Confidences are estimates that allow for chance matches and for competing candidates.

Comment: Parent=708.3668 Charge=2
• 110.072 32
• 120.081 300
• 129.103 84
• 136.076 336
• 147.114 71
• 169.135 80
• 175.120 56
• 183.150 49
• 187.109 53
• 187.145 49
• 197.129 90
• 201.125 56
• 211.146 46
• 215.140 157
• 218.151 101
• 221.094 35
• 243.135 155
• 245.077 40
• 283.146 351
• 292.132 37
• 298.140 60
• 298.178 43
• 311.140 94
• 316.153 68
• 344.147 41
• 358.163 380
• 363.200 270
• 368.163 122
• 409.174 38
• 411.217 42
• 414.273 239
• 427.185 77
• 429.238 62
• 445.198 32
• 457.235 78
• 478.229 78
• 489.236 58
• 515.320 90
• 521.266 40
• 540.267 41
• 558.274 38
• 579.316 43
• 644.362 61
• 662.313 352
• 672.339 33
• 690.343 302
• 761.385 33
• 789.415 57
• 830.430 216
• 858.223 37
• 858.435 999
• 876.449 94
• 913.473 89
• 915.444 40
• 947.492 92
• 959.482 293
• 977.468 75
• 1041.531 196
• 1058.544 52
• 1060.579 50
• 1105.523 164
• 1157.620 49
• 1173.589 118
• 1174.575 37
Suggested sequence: GNSPLASVPTGSSNK
How sure: 0.90
Not ruled out: none close
Chemical formula: C58H98N18O23; Calculated monoisotopic mass: 1414.7052 Da; Precursor error: +9.8 ppm; Intensity explained: 25%; Cleavages seen: 7 of 14; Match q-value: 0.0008; Protein: ATP-dependent RNA helicase MRH4, mitochondrial (MRH4, P53166); Residues: 36-50; Organism: Saccharomyces cerevisiae; Observed mass: 1414.719 Da; Order not shown by the fragments: G1-S3, P9-N14
Annotated peaks: y9-H2O (858.435) | y7 (690.343) | y9 (876.449) | y10 (947.492) | y1-H2O (129.103) | y1 (147.114) | y8 (789.415) | y11 (1060.579) | y12 (1157.620) | y12^2 (579.316) | int(SPL) (298.178) | y7-H2O (672.339)

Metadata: The sample was sourced from Saccharomyces cerevisiae. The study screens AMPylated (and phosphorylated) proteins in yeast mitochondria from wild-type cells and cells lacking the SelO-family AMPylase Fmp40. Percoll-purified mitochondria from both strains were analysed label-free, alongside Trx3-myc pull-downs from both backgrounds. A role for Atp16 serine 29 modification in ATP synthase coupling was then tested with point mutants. The sample was digested using trypsin. Peptide fragmentation: HCD.